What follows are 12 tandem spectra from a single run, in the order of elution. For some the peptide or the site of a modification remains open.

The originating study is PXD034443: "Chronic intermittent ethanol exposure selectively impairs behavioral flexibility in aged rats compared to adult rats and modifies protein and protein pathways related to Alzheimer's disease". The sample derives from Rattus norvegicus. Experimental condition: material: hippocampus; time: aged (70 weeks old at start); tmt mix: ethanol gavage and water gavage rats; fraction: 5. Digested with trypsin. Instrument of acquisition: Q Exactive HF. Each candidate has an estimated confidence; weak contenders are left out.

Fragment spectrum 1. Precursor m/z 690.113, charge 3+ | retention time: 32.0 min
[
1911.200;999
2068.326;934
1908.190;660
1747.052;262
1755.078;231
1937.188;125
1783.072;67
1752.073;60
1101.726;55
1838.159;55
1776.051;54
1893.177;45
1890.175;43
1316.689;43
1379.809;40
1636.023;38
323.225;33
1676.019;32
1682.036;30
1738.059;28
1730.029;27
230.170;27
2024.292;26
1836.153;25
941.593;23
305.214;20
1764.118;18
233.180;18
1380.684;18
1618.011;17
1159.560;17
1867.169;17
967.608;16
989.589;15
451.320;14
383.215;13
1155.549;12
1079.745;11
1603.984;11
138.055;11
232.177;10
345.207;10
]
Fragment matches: nothing assigned
Proposed peptides: not identified

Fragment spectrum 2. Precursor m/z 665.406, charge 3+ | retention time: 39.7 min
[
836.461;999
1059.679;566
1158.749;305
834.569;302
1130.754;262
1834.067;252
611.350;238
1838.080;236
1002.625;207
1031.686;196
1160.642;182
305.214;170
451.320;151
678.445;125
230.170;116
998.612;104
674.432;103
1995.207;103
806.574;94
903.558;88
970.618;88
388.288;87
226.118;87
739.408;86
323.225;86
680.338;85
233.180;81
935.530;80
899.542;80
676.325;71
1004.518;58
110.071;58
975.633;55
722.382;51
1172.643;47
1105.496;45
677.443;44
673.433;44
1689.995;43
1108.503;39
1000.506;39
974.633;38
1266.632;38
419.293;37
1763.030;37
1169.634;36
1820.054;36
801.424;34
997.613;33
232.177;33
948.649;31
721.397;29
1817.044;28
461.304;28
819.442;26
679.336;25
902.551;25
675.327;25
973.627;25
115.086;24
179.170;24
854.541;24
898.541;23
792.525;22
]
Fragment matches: y1 +K(tmtpro) (451.320); y2 +C(cam) (611.350); y3 +Q (739.408); y4 +P (836.461); y5 +V (935.530); y7 +PQ (1160.642); b2 +(tmtpro)-PK(tmtpro) (834.569); b4 +PQ (1059.679); b5 +V (1158.749); y3-18 (721.397); y3-17 (722.382); y4-17 (819.442); a2 (806.574); a4 (1031.686); a5 (1130.754); int PQ (226.118); intact tag (305.214)
Proposed peptides:
#1 (tmtpro)-PK(tmtpro)PQVPQC(cam)K(tmtpro) - confident

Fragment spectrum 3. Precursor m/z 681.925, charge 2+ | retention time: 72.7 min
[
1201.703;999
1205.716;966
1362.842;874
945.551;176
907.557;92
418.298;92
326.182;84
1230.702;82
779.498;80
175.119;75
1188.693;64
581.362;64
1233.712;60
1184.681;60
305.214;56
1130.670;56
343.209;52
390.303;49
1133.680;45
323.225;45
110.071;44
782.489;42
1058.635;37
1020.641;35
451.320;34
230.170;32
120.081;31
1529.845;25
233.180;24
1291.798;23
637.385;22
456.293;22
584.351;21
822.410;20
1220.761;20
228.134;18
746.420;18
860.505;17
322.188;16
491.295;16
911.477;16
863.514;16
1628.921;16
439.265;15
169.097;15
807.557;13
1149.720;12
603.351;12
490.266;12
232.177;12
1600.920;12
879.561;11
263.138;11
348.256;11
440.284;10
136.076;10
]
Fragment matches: y1 +R (175.119); y3 +PA (343.209); y4 +L (456.293); y5 +Q (584.351); y7 +VV (782.489); y8 +Y (945.551); b1 +(tmtpro)-I (418.298); b2 +Y (581.362); b4 +VV (779.498); b5 +Q (907.557); b6 +L (1020.641); y3-17 (326.182); y4-17 (439.265); a1 (390.303); a5 (879.561); precursor (1362.842); Imm-Y (136.076); intact tag (305.214)
Proposed peptides:
#1 (tmtpro)-IYVVQLPAR - confident

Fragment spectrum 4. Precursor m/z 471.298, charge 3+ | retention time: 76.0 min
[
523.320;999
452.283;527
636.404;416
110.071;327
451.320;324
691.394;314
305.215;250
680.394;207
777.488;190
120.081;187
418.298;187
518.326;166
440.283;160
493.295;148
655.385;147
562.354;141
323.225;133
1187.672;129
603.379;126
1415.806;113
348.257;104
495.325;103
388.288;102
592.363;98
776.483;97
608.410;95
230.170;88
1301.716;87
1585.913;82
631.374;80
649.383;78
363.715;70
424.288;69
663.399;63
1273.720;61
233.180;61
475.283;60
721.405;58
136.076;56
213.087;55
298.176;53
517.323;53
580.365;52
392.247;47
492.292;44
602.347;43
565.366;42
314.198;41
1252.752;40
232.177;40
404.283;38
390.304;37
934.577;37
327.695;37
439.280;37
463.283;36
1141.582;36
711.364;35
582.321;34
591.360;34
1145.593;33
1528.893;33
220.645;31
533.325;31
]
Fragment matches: y1 +K(tmtpro) (451.320); y2 +E (580.365); y3 +T(-h2o) (663.399); y4 +L (776.483); b1 +(tmtpro)-F (452.283); b2 +A (523.320); b3 +I (636.404); y2-18 (562.354); a1 (424.288); a2 (495.325); a3 (608.410); Imm-F (120.081); intact tag (305.215)
Proposed peptides:
#1 (tmtpro)-FAILT(-h2o)EK(tmtpro) - fairly confident

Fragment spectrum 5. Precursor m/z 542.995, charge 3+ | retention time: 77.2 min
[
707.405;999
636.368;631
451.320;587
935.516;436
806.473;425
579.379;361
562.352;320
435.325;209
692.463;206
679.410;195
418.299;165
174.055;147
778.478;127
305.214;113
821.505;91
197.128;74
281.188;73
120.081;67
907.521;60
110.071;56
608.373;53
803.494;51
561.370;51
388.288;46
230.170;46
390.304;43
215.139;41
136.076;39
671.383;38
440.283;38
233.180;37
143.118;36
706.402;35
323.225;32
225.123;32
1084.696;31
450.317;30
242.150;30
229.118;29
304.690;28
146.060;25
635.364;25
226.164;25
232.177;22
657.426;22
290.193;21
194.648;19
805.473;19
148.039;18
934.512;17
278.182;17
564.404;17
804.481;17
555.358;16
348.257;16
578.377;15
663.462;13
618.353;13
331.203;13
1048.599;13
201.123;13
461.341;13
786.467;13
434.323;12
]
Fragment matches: y1 +K(tmtpro) (451.320); y1^2 (226.164); y2 +Q (579.379); y2^2 (290.193); y3 +L (692.463); y4 +E (821.505); b1 +(tmtpro)-L (418.299); b2 +W(diox) (636.368); b3 +A (707.405); b4 +V (806.473); b5 +E (935.516); b6 +L (1048.599); y2-18 (561.370); y2-17 (562.352); y4-18 (803.494); y4-17 (804.481); b2-18 (618.353); a1 (390.304); a2 (608.373); a3 (679.410); a4 (778.478); a5 (907.521); int VE-28 (201.123); int VE (229.118); int LQ (242.150); intact tag (305.214)
Proposed peptides:
#1 (tmtpro)-LW(diox)AVELQK(tmtpro) - fairly confident

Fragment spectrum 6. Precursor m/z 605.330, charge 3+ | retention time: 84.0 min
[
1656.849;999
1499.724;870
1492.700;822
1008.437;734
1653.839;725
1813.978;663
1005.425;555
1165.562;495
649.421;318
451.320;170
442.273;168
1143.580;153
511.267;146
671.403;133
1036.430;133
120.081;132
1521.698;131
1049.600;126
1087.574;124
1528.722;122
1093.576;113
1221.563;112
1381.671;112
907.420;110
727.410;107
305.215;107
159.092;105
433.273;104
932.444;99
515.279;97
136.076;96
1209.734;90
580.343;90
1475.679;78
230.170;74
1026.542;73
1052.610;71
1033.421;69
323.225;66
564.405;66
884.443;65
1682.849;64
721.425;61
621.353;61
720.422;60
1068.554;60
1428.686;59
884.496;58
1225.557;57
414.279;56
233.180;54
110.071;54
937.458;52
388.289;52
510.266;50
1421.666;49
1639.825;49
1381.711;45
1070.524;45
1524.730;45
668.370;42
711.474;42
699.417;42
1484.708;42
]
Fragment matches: y1 +K(tmtpro) (451.320); y3 +PT (649.421); y7 (1087.574); y9 +FF (1381.711); b1 +(tmtpro)-Q (433.273); b2 +F (580.343); b3 +F (727.410); b7 (1165.562); a3 (699.417); precursor (1813.978); Imm-F (120.081); intact tag (305.215)
Proposed peptides:
#1 (tmtpro)-QFFPFGDPTK(tmtpro) plus a sodium ion in place of a proton (+21.982 Da), site not determined - fairly confident

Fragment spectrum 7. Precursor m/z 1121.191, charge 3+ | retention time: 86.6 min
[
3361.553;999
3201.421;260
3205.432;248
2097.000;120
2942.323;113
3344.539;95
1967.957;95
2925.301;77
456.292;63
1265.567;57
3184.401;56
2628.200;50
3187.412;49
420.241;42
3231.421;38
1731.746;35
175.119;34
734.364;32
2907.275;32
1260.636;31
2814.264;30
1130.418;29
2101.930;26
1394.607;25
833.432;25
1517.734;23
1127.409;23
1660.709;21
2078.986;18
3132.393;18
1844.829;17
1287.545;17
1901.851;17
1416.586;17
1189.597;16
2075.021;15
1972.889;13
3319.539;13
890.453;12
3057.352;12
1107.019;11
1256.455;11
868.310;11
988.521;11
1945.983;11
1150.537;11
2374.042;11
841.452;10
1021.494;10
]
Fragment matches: y1 +R (175.119); y4 +PIA (456.292); y7 +QQE (841.452); y8 +F (988.521); y10 +SN (1189.597); y11 +A (1260.636); y14 +GAE (1517.734); y18 (1945.983); y19 +E(na) (2097.000); y24 (2628.200); y26 +GE (2814.264); y27 +Q (2942.323); b1 +(tmtpro)-D (420.241); b4 +QGE (734.364); b5 +V (833.432); b6 +G (890.453); b7 +M (1021.494); b8 +E (1150.537); b9 +D (1265.567); b10 +E(na) (1416.586); b12 +PF (1660.709); b13 +A (1731.746); b14 +L (1844.829); b15 +G (1901.851); b16 +A (1972.889); b17 +E (2101.930); b20 +ASN (2374.042); y19-18 (2078.986); y27-17 (2925.301); precursor (3361.553)
Proposed peptides:
#1 (tmtpro)-DQGEVGMEDEPFALGAEASNFQQEPIAR with a sodium ion in place of a proton (+21.982 Da); the site is not settled - fairly confident

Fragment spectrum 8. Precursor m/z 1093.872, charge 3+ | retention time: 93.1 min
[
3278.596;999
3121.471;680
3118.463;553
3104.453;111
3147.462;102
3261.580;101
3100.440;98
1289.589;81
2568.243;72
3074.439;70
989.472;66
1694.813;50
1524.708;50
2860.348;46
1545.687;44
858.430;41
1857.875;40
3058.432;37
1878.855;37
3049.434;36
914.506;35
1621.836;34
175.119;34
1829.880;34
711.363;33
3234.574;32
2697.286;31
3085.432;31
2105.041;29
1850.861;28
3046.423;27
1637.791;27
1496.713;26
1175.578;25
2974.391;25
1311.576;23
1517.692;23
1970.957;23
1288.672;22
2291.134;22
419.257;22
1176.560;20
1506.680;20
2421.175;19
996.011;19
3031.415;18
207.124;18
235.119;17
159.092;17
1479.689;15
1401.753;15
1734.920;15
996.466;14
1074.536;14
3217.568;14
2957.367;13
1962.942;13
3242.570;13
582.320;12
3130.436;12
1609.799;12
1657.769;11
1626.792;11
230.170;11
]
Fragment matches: nothing assigned
Proposed peptides: no peptide assigned

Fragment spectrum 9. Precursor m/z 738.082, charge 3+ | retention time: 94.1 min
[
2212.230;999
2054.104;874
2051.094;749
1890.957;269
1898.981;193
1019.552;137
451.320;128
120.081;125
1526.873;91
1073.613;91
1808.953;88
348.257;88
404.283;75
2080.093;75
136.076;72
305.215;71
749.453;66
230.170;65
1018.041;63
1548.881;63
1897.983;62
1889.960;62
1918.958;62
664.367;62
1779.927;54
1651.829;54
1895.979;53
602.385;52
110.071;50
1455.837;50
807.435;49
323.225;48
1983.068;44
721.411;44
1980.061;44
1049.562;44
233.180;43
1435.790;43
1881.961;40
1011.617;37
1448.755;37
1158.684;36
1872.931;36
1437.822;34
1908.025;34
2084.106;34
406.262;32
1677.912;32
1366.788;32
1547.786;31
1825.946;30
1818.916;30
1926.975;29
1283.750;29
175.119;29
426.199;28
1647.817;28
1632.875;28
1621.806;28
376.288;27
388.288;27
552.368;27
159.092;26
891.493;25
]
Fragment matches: nothing assigned
Proposed peptides: none found

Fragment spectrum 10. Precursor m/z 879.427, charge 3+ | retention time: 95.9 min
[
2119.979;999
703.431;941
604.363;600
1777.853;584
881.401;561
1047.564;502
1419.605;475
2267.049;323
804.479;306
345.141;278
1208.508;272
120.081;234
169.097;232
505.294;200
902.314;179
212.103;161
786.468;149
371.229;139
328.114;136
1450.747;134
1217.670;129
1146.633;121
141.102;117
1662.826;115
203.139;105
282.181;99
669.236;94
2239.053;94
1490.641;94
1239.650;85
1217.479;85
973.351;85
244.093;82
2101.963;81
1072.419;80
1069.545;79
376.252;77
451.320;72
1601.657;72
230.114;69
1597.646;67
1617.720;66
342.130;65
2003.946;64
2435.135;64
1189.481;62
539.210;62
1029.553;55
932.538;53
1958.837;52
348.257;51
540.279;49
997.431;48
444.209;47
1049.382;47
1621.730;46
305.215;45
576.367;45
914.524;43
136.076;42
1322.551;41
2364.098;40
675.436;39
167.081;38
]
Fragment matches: y2 +LA (203.139); y4 +PA (371.229); y11 (1208.508); y12 +N (1322.551); y13 +P (1419.605); y14 +A (1490.641); b1 +(tmtpro)-A (376.252); b2 +E (505.294); b3 +V (604.363); b4 +V (703.431); b5 +T (804.479); b6 +Q (932.538); b7 +D (1047.564); b8 +V (1146.633); b9 +A (1217.670); b13 (1662.826); b14 +D (1777.853); b16 +PE (2003.946); b5-18 (786.468); b6-18 (914.524); b7-18 (1029.553); b17-17 (2101.963); a1 (348.257); a3 (576.367); a4 (675.436); int AP-28 (141.102); int AP (169.097); int PN (212.103); int TQ (230.114); int QD (244.093); int PAL (282.181); int DPE (342.130); int TQD (345.141); int VTQD (444.209); Imm-F (120.081); intact tag (305.215)
Proposed peptides:
#1 (tmtpro)-AEVVTQDVAPNPDDPEDFPALA, carrying a sodium ion in place of a proton (+21.982 Da) at an undetermined site - fairly confident

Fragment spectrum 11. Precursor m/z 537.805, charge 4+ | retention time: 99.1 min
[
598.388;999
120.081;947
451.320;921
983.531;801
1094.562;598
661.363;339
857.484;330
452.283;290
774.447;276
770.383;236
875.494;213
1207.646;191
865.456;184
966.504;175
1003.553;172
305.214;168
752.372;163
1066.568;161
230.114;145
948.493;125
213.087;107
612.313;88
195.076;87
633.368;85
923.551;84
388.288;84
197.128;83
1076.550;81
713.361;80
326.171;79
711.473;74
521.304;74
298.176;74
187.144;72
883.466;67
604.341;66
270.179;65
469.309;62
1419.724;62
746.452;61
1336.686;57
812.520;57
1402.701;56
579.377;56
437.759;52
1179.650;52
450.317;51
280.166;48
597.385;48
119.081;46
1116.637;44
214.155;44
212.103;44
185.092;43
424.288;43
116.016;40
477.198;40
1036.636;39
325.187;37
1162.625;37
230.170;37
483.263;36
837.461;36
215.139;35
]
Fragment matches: y1 +K(tmtpro) (451.320); y2 +F (598.388); y3 +L (711.473); y4 +T (812.520); b1 +(tmtpro)-F (452.283); b2 +C(cam) (612.313); b3 +T (713.361); b4 +G (770.383); b5 +L (883.466); b6 +T(-h2o) (966.504); b7 +Q (1094.562); b8 +I (1207.646); b9 +E (1336.686); y5-18 (923.551); y6-18 (1036.636); b4-18 (752.372); b5-18 (865.456); b6-18 (948.493); b7-18 (1076.550); b10-18 (1419.724); a1 (424.288); a7 (1066.568); a8 (1179.650); int TL-28 (187.144); int LT(-h2o) (197.128); int T(-h2o)Q (212.103); int TL (215.139); int LT(-h2o)Q (325.187); Imm-F (120.081); intact tag (305.214)
Proposed peptides:
#1 (tmtpro)-FC(cam)TGLT(-h2o)QIETLFK(tmtpro) - fairly confident

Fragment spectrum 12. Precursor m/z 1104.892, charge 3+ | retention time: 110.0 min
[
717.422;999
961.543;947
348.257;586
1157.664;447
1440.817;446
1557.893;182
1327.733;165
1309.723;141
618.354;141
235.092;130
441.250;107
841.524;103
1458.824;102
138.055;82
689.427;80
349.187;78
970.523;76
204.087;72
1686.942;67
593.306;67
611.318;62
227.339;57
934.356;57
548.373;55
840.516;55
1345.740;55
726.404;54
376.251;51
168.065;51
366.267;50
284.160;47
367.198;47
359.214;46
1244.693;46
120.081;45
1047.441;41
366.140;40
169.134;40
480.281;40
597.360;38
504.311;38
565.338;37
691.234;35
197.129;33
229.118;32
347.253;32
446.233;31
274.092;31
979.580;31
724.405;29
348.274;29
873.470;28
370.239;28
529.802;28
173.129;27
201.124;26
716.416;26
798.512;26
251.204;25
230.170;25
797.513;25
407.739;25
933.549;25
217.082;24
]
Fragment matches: y2 +TD (235.092); b1 +(tmtpro)-A (376.251); b2 +Q (504.311); b3 +N (618.354); b4 +V (717.422); b6 +PF (961.543); b8 +PV (1157.664); b9 +S (1244.693); b10 +T (1345.740); b11 +L (1458.824); b12 +V (1557.893); b13 +E (1686.942); y2-18 (217.082); b10-18 (1327.733); b11-18 (1440.817); a1 (348.257); a4 (689.427); a6 (933.549); int VP-28 (169.134); int VT-28 (173.129); int VP (197.129); int VT (201.124); int VE (229.118); int PVS (284.160); int VPFP (441.250); int PVSTLV (597.360); Imm-F (120.081)
Proposed peptides:
#1 (tmtpro)-AQNVPFPVSTLVEFVIAATDC(cam)TGQEVTD - fairly confident